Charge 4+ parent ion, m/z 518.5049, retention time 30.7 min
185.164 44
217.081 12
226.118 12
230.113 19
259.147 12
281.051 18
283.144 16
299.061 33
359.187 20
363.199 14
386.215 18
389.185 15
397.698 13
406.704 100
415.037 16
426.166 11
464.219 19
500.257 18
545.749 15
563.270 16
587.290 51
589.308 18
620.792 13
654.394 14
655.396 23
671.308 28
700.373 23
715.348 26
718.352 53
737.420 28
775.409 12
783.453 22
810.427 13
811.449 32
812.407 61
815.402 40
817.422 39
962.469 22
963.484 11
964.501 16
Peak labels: 363.199 y3 +TSR, 500.257 y4 +H, 587.290 y5 +S, 715.348 y6 +Q, 812.407 y7 +P, 406.704 y7++, 464.219 y8++ +D, 545.749 y9++ +Y, 397.698 y7-H2O++, 259.147 b5-H2O++, 589.308 b6-NH3, 718.352 b7-NH3, 359.187 b7-H2O++, 817.422 b8-NH3, 226.118 int(PQ), 426.166 int(FYD)
Candidates, best first:
1. QGLVHAEVFYDPQSHTSR | 90%
Mods: none
Calculated mass: 2069.9919 Da
Matched intensity: 49%
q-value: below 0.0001
From protein: Adenine deaminase (AAH1, P53909)
Position in protein: 94-111
Species: Saccharomyces cerevisiae

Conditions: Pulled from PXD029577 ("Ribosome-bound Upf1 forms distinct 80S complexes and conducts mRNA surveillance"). Organism of origin: Saccharomyces cerevisiae. The study asks when and how the nonsense-mediated mRNA decay factors Upf1, Upf2 and Upf3 associate with ribosomes in yeast. FLAG-tagged wild-type and mutant Upf proteins were immunopurified with their bound ribosomes, and the input and immunopurified ribosome fractions were analysed by mass spectrometry. Biological triplicates of each strain were measured in technical triplicate. Conditions of this sample: method: Orbitrap Fusion Lumos, C-terminal FLAG tag dataset. Proteins were cut into peptides with trypsin.